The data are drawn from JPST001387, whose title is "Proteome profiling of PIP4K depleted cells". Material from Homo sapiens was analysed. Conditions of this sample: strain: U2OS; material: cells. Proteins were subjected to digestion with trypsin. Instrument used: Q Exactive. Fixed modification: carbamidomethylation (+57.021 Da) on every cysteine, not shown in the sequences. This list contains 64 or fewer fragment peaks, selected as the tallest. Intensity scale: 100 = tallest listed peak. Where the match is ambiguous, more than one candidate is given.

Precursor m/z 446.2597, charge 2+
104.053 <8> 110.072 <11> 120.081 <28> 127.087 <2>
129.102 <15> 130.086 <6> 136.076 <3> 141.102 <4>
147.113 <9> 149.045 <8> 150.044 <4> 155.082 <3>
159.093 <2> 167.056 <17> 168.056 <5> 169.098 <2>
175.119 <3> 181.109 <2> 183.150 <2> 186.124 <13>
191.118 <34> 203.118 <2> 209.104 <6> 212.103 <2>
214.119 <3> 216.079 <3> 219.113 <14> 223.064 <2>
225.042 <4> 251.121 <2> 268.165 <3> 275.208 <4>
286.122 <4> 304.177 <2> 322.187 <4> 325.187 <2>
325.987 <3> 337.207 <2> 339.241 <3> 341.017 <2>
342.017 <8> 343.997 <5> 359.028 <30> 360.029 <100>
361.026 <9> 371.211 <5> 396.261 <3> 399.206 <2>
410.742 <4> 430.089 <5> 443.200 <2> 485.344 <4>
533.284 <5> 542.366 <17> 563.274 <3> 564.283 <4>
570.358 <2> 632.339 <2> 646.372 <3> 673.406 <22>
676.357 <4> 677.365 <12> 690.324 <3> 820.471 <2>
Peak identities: imm(M) 104.05; imm(F) 120.08; y1-H2O 129.10; y1-NH3 130.09; y1 147.11; a2 191.12; b2 219.11; internal GPL 268.17; y2 275.21; internal MGP 286.12; y6^2 337.21; internal PLK 339.24; internal GPLK 396.26; internal MGPL 399.21; y7^2 410.74; y4 485.34; y5 542.37; y6 673.41; y7 820.47
Candidates:
1. AFMGPLKK 99%
PTMs: none | Monoisotopic mass: 890.5048 Da | Precursor error: +0.1 ppm | Bonds covered: 6 of 7 | Protein: Large ribosomal subunit protein uL3 (RPL3, P39023) | Measured neutral mass: 890.505 Da | Order not fixed by the main ion series: P5-L6